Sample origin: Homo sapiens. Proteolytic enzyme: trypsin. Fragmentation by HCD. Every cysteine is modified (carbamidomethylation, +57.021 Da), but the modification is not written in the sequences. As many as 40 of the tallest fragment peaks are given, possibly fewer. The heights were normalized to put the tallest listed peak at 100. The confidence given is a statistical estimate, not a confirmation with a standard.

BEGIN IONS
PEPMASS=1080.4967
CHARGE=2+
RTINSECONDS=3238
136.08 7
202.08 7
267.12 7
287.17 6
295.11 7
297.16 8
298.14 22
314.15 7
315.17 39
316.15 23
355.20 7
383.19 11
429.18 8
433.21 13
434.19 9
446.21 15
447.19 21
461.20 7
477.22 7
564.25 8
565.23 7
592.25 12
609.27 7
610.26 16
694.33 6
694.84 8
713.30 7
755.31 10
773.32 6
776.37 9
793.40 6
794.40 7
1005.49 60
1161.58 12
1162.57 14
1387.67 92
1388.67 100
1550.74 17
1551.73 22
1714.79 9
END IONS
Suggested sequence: N[Deamidated]SLMYYPEGVPDEEQLFK
Confidence in the match: 0.40
Could also be: NSLMYYPEGVPDEEQLFK as its M+1 isotope (0.40); NSLMYYPEGVPDEEQ[Deamidated]LFK (0.10)
Source protein: Splicing factor ESS-2 homolog (ESS2, Q96DF8); Precursor neutral mass: 2158.979 Da
Interpreted peaks for the first candidate: [(793.40, "y6"), (1005.49, "y8"), (1161.58, "y10"), (1387.67, "y12"), (694.33, "y12++"), (1550.74, "y13"), (316.15, "b3"), (447.19, "b4"), (610.26, "b5"), (773.32, "b6"), (776.37, "y6-NH3"), (298.14, "b3-H2O"), (429.18, "b4-H2O"), (592.25, "b5-H2O"), (755.31, "b6-H2O"), (267.12, "int MY-CO"), (295.11, "int MY"), (383.19, "int PEGV"), (136.08, "immonium Y"), (694.84, "y12++ M+1"), (1388.67, "y12 M+1")]